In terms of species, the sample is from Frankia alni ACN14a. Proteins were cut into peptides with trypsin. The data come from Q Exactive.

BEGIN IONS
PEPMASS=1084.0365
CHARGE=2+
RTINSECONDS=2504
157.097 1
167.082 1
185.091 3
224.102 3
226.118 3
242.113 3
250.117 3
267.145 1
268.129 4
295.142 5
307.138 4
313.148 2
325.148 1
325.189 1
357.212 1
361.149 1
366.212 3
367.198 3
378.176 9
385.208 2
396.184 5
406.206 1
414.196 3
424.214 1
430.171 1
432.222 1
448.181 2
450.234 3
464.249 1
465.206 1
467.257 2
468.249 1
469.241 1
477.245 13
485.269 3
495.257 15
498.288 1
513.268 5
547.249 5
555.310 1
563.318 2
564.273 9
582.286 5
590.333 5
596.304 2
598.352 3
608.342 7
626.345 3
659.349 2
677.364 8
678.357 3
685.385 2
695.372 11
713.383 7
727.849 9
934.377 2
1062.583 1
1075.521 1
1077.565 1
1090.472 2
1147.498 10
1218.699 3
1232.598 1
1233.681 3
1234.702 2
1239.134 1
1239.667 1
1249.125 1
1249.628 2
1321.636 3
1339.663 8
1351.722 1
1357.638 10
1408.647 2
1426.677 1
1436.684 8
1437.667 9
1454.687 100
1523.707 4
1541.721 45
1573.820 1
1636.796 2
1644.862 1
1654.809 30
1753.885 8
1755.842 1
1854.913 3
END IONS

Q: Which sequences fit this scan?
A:
- AGPSTVLSPPIGRPNEAGSSSAD 0.99

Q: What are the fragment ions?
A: [(157.097, "int PS-CO"), (167.082, "int PS-H2O"), (185.091, "int PS"), (224.102, "int GPS-H2O"), (226.118, "b3"), (242.113, "int GPS"), (295.142, "b4-H2O"), (313.148, "b4"), (385.208, "int PSTV"), (396.184, "b5-H2O"), (414.196, "b5"), (485.269, "a6"), (495.257, "b6-H2O"), (513.268, "b6"), (598.352, "a7"), (608.342, "b7-H2O"), (626.345, "b7"), (685.385, "a8"), (695.372, "b8-H2O"), (713.383, "b8"), (727.849, "y15^2"), (934.377, "y10"), (1075.521, "precursor-NH3^2"), (1090.472, "y11"), (1147.498, "y12"), (1233.681, "b13"), (1357.638, "y14"), (1436.684, "y15-H2O"), (1437.667, "y15-NH3"), (1454.687, "y15"), (1523.707, "y16-H2O"), (1541.721, "y16"), (1573.820, "b16"), (1636.796, "y17-H2O"), (1644.862, "b17"), (1654.809, "y17"), (1753.885, "y18"), (1854.913, "y19")]

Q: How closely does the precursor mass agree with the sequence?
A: The theoretical m/z is 1084.0349, which gives an error of +1.5 ppm.

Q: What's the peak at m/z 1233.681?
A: For m/z 1233.681, the assignment is b13: the first 13 residues (AGPSTVLSPPIGR), charge 1+.

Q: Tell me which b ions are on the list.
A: b3, b4, b5, b6, b7, b8, b13, b16 and b17.

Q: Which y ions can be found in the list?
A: y10, y11, y12, y14, y15, y16, y17, y18 and y19.